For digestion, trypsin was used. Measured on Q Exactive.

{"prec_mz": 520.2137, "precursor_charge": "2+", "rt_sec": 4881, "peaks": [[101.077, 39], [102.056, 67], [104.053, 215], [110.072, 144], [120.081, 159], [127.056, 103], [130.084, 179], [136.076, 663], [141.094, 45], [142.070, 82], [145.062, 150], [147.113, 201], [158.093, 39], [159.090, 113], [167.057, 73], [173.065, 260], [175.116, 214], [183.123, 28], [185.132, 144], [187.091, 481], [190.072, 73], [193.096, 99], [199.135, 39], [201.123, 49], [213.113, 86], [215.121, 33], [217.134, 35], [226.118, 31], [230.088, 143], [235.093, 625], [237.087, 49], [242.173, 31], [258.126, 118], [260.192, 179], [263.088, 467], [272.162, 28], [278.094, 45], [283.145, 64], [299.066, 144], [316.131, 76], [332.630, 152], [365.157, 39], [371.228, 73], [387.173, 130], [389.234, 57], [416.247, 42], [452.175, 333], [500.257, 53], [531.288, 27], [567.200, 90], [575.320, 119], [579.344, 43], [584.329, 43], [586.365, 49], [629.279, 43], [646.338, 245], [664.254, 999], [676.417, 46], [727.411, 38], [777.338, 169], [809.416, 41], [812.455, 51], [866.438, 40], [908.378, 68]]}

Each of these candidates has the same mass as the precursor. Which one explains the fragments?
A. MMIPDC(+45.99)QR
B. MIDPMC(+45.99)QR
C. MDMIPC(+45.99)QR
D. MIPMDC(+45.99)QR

Best fit: A
Ion types: b and y; matched: 7 for A, 3 for B, 3 for C and 4 for D.

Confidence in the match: 99%
Assignments: {"104.053": "imm M", "158.093": "y1-NH3", "235.093": "a2", "263.088": "b2", "332.630": "y5++", "452.175": "y3", "567.200": "y4", "664.254": "y5", "777.338": "y6", "908.378": "y7"}